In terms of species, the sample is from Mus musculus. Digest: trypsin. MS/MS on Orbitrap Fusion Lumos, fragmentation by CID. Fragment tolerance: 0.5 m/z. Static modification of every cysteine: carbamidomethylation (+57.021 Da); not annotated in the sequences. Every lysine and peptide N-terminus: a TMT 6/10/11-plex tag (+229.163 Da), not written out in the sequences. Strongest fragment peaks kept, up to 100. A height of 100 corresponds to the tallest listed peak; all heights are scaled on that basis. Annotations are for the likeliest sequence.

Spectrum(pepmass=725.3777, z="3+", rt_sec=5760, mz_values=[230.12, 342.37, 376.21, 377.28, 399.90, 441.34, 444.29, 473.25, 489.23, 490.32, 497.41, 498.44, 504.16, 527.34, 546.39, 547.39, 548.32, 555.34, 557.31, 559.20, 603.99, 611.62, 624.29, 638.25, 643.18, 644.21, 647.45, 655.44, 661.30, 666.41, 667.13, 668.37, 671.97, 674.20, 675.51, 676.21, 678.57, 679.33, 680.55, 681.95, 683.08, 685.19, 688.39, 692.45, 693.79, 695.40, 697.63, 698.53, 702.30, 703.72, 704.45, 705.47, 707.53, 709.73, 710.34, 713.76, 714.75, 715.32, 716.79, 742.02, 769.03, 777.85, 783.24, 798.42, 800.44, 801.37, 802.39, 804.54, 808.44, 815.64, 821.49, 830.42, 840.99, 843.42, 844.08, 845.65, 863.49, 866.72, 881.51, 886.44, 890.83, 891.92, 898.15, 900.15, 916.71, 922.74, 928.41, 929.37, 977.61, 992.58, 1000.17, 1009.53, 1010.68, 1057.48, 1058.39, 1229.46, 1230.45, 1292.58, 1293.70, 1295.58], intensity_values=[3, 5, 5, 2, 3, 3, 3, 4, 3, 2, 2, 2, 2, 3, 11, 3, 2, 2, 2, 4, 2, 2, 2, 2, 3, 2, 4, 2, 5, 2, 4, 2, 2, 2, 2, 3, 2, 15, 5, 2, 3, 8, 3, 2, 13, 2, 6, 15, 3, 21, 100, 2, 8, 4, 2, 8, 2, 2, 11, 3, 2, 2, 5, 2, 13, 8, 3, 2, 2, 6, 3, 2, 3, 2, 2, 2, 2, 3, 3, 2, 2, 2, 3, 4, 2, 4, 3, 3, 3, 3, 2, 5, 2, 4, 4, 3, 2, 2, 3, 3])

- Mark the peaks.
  [(376.21, "y1+"), (444.29, "b2+"), (489.23, "y2+"), (546.39, "y3+"), (547.39, "y3+ isotope"), (557.31, "b3+"), (685.19, "b4+"), (798.42, "y5+"), (800.44, "b5+"), (801.37, "b5+ isotope"), (1057.48, "b7+")]

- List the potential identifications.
  TLLQDQEGDM(+15.99)DHGLK
Confidence in the match: 99%

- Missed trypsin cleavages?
  There are none.

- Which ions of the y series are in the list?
  y1, y2, y3 and y5.

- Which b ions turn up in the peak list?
  b2, b3, b4, b5 and b7.

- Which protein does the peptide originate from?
  Microtubule-associated protein tau (Mapt, P10637), residues 19 to 33.